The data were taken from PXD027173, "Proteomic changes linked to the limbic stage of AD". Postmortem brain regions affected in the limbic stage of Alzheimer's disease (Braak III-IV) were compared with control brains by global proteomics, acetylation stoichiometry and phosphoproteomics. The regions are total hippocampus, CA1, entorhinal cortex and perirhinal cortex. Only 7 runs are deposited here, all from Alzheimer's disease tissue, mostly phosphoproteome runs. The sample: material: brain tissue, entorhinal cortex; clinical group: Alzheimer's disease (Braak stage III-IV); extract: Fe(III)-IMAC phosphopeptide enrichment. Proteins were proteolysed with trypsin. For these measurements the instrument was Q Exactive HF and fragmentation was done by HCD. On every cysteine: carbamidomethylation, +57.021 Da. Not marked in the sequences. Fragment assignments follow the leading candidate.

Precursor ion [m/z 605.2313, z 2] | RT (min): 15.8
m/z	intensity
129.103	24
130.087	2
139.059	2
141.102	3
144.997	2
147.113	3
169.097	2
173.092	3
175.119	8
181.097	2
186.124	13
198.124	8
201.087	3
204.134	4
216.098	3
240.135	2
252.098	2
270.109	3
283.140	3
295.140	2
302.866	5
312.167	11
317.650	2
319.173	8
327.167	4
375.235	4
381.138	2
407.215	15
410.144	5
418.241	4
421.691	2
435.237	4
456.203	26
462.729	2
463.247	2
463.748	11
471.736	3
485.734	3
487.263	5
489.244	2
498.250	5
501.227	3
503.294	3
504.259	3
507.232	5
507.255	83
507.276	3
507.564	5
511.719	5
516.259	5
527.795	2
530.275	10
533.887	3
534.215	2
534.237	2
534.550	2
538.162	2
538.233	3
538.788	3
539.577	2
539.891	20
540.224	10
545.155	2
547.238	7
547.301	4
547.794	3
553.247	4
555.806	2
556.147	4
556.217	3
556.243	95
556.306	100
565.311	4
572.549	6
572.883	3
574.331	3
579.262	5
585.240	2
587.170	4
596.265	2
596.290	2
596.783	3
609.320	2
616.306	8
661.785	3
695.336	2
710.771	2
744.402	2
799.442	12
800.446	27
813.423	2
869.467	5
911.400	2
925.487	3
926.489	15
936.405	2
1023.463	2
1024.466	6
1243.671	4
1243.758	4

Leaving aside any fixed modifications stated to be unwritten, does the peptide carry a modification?
Yes. To be listed: phosphorylation on S3 and phosphorylation on S6.

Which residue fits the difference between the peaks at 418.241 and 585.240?
Observed difference: 166.999. Matching residue: serine (S) with phosphorylation. Residue mass: 166.998.

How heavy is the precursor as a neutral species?
1208.448 Da, from (m/z − 1.00728) × 2.

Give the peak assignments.
a2 = 173.092, y1 = 175.119, b2 = 201.087, b3-H3PO4 = 270.109, y3 = 319.173, y4 = 418.241, y7 2+ = 421.691, y8-H3PO4 2+ = 456.203, y5-H3PO4 = 487.263, p-H3PO4 2+ = 556.243, y5 = 585.240, y6-H3PO4 = 616.306, y7-H3PO4 = 744.402, y8-H3PO4 = 911.400

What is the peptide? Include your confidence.
AES(ph)KES(ph)VGSR (0.99)

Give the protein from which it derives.
Microtubule-associated protein 1S (MAP1S, Q66K74), residues 470 to 479.

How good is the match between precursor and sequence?
By calculation the m/z is 605.2311, which means an error of +0.4 ppm.

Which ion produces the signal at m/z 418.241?
Assignment for m/z 418.241: y4, i.e. the last 4 residues (VGSR), charge 1+.

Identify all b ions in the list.
b2.